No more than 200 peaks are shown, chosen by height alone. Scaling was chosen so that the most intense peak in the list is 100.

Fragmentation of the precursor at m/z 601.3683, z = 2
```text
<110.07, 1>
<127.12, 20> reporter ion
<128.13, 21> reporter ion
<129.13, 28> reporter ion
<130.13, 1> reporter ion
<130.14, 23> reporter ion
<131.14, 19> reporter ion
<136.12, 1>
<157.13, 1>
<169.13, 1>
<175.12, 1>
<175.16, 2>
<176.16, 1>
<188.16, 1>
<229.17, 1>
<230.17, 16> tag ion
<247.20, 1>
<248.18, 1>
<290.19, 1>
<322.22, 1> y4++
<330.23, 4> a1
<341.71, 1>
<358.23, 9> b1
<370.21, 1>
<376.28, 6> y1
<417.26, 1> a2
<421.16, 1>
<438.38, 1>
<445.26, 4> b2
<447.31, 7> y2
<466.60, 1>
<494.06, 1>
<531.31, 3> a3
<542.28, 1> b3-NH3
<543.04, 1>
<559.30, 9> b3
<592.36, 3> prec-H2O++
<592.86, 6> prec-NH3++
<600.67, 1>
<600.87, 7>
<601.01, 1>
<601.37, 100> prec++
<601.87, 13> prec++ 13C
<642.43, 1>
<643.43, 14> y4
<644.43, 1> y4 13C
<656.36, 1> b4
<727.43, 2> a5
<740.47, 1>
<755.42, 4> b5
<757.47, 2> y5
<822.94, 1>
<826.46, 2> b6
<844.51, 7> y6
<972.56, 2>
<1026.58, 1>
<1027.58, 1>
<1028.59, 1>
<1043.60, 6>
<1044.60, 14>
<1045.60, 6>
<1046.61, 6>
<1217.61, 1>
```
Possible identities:
#1 (+229.16)-QSNPVAK(+229.16) (confident, 99%)
Molecular formula: C47[13C]8H94N12[15N]2O15
Calculated monoisotopic mass: 1200.7232 Da
Intensity explained: 83%
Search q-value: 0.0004
Source protein: Spliceosome associated factor 3, U4/U6 recycling protein (SART3, A0A8V0ZQW6)
Position in protein: 894-900
Species: Gallus gallus
Order not shown by the fragments: none

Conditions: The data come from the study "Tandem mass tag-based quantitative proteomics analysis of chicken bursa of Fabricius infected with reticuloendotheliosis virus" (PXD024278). Organism of origin: Gallus gallus. Conditions of this sample: strain: specific-pathogen-free chicken; material: bursa of Fabricius; fraction: 5. Cleavage enzyme: trypsin. Fragmentation by HCD; spectra measured on Q Exactive Plus.